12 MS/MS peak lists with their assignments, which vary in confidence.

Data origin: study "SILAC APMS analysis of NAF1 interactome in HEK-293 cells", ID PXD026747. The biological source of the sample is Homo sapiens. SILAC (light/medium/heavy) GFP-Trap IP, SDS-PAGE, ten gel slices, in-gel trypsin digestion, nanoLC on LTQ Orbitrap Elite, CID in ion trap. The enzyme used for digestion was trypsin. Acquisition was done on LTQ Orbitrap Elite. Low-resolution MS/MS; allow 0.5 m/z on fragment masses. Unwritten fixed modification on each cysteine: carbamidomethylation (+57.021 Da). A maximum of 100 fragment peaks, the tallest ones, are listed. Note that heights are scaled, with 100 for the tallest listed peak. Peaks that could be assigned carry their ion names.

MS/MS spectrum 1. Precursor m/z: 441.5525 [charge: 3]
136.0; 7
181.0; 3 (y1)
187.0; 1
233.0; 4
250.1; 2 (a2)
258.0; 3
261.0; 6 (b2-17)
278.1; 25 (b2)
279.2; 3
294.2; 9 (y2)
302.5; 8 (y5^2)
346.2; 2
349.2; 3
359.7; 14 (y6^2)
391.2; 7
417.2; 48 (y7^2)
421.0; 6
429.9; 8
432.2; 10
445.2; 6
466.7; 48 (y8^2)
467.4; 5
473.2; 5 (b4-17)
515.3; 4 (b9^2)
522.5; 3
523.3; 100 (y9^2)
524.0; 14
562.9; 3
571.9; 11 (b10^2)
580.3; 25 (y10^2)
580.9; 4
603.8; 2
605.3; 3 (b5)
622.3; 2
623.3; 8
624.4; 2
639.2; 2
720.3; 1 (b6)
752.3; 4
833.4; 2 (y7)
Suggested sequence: YNLVDDGHDLR[Label:13C(6)] - 99%

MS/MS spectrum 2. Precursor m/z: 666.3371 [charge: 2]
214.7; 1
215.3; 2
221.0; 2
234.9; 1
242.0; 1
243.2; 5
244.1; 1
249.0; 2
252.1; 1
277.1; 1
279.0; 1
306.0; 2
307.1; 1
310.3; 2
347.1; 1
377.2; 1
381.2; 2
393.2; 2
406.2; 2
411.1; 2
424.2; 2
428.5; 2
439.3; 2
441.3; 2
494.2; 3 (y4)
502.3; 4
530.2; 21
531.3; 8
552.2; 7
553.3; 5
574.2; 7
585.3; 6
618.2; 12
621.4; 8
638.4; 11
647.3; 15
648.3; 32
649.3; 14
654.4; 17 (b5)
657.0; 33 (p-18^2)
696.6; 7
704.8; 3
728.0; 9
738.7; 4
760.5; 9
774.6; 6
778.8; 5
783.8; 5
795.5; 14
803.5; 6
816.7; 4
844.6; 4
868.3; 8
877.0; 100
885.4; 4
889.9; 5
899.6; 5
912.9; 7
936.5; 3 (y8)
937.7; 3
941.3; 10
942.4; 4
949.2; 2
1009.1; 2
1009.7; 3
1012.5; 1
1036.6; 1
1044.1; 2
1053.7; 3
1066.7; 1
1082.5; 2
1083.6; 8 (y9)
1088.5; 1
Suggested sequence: TFFEELAVEDK[Label:2H(4)] - 45%

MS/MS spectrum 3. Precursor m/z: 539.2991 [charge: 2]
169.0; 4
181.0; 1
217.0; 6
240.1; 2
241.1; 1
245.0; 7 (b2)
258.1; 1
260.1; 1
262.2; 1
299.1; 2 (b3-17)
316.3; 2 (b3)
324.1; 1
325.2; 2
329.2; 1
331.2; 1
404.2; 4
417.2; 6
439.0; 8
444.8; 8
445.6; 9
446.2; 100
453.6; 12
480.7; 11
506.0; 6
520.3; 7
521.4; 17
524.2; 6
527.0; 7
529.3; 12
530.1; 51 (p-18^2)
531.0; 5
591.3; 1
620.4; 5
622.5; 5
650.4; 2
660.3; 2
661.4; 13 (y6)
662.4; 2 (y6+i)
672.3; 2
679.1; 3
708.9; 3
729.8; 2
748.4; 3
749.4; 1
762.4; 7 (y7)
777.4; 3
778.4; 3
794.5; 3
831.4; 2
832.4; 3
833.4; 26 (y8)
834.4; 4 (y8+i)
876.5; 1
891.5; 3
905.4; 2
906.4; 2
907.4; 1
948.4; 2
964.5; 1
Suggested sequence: IMATPEQVGK[Label:2H(4)] - 45%

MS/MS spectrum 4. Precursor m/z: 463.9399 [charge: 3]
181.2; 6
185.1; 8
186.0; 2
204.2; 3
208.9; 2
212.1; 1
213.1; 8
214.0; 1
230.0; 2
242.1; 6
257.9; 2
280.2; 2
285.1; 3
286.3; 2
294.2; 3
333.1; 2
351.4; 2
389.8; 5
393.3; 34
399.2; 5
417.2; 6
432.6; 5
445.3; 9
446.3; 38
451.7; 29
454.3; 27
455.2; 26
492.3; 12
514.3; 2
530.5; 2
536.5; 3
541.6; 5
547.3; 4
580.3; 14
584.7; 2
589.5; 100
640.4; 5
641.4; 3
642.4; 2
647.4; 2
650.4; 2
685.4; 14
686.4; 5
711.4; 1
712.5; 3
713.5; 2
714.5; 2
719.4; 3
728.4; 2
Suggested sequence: unassigned

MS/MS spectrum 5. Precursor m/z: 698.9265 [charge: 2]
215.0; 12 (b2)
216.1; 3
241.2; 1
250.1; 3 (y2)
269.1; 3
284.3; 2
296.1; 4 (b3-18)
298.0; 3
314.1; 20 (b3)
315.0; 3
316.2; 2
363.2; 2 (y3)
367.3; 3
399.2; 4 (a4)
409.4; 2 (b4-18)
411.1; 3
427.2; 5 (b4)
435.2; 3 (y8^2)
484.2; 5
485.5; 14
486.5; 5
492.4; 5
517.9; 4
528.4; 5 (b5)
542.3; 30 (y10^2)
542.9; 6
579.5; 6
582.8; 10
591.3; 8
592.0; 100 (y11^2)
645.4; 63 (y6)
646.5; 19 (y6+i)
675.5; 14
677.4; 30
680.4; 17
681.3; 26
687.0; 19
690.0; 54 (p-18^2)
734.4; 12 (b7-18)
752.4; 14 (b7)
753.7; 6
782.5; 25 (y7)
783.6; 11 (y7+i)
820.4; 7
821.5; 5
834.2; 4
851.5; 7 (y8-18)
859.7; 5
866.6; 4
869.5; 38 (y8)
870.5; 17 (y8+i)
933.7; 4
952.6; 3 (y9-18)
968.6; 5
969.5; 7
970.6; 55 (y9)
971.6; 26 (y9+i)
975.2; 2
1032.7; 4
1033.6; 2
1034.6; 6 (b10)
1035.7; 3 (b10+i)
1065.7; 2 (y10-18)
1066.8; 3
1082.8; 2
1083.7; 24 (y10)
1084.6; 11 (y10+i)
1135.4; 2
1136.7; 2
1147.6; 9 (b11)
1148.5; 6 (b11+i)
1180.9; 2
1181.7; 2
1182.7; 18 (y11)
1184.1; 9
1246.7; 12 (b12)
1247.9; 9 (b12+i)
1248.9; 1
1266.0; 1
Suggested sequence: TIVITSHPGQIVK[Label:2H(4)] - 99%

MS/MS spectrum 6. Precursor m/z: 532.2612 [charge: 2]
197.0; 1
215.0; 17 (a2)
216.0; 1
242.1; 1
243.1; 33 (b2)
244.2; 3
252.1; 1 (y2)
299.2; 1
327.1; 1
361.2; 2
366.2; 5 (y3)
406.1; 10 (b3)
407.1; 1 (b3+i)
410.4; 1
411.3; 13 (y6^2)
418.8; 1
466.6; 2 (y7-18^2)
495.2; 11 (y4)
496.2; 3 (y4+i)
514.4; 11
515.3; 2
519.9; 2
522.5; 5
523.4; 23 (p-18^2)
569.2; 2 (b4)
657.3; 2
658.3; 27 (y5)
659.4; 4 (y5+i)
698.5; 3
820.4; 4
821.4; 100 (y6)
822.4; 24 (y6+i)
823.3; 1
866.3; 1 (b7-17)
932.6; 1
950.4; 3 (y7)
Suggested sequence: LEYYENAR[Label:13C(6)] - 99%

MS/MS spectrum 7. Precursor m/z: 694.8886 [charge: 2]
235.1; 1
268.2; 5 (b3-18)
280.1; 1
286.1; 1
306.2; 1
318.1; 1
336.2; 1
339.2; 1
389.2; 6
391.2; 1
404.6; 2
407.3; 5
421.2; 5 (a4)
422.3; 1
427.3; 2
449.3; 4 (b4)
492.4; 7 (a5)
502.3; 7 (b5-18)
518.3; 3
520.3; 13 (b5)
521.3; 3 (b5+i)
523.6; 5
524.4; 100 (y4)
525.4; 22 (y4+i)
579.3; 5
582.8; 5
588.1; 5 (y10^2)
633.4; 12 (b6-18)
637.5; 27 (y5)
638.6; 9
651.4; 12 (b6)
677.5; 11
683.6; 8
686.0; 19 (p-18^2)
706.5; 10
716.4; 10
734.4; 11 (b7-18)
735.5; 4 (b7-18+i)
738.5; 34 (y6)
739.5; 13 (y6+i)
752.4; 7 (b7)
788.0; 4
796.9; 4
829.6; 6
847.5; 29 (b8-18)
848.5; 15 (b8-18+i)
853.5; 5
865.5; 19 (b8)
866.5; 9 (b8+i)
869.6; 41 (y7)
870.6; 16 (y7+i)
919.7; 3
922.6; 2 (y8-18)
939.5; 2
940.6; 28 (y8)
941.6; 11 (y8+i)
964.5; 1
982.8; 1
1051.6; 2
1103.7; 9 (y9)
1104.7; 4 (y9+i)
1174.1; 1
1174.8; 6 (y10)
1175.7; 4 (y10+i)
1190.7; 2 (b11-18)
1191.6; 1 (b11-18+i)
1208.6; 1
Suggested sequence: LTAYAMTIPFVR[Label:13C(6)] - 99%

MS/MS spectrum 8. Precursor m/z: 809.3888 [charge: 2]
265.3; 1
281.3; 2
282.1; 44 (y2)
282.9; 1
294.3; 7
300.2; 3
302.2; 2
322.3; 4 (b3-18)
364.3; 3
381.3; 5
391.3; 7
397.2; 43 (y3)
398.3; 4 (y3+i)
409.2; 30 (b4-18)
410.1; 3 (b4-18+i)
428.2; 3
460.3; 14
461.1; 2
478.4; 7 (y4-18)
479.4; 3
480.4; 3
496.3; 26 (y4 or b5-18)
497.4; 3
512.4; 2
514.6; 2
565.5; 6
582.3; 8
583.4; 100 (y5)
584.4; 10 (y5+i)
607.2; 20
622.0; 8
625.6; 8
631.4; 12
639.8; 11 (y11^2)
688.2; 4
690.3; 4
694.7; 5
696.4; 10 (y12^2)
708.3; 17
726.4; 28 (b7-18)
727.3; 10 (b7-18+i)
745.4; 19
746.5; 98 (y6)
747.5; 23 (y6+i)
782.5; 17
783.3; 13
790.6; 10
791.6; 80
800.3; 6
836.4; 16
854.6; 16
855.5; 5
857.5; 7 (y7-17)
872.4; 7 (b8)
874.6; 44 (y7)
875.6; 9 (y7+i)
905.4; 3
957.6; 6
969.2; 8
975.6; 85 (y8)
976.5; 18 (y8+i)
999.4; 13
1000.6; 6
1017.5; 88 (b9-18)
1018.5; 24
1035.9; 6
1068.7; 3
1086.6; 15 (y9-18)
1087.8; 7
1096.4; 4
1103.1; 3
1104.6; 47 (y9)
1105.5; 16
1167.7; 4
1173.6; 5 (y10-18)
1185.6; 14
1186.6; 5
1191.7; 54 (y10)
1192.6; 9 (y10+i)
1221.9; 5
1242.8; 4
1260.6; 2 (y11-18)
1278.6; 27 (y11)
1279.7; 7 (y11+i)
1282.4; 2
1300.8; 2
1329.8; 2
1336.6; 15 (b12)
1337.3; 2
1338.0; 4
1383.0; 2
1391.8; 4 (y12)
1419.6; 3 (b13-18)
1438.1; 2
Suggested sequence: EPLSSETQYSVDTR[Label:13C(6)] - 99%

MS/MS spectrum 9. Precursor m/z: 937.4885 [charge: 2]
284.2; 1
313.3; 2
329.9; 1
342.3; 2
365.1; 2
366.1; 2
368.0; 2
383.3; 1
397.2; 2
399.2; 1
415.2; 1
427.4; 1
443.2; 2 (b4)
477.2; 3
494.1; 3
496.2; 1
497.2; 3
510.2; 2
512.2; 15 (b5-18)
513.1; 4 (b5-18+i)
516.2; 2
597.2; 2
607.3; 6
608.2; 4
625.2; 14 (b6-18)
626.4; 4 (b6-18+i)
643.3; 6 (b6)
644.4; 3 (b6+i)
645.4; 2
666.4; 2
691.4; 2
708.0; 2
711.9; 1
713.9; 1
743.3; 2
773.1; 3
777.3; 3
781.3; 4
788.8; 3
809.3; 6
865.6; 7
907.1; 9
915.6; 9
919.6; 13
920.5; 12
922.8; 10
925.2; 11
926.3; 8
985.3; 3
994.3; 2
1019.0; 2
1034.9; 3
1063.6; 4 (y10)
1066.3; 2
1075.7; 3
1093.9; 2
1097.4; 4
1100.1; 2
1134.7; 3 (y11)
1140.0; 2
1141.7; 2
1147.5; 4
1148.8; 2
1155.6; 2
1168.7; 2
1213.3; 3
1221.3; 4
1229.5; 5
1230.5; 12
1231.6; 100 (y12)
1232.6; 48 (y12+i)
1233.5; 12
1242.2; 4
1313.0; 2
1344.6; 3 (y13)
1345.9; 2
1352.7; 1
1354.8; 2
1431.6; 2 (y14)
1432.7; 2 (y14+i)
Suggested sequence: TVELSIPADPANLDSEAK[Label:2H(4)] - 90%

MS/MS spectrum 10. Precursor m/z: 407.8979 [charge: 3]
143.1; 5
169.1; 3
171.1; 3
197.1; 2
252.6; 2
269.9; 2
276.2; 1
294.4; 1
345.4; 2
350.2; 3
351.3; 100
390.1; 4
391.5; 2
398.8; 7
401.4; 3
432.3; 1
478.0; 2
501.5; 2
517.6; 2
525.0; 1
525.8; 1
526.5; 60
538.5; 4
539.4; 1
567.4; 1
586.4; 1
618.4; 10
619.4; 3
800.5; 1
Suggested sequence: unassigned

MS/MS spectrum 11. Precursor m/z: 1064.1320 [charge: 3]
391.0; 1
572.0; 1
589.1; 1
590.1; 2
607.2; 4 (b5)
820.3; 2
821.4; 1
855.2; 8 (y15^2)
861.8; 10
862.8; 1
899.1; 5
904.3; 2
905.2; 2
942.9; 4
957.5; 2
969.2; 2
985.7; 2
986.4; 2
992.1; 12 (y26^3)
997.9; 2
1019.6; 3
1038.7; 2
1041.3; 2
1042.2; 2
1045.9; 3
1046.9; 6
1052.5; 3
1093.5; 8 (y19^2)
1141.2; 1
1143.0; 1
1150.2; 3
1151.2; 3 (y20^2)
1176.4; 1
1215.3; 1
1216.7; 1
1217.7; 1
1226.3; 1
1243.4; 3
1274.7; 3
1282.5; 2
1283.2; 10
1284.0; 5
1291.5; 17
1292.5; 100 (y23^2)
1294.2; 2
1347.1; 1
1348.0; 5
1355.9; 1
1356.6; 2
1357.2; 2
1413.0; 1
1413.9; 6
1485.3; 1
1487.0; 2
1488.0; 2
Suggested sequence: SEFNEPGEDFTEVHQNWNAHSSASEHAK[Label:13C(6)] - 90%

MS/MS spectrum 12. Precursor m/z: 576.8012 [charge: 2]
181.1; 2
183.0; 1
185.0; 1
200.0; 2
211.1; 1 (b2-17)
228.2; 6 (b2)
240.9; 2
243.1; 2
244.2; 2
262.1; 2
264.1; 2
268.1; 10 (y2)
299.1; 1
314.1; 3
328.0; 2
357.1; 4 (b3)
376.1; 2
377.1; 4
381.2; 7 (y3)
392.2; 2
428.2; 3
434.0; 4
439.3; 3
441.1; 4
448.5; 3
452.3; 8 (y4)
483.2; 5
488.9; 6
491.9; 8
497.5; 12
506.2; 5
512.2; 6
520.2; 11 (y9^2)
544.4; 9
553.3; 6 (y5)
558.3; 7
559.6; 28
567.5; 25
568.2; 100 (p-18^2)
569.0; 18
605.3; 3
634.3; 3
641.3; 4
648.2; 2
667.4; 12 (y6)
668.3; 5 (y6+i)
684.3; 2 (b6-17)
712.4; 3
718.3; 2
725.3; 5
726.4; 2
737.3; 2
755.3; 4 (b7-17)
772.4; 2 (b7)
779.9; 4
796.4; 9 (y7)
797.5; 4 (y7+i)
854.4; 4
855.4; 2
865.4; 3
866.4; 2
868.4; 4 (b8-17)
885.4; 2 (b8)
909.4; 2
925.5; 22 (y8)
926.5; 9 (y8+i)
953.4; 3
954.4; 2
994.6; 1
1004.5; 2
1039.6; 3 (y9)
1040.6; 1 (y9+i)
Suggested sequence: INEENTAISR[Label:13C(6)] - 99%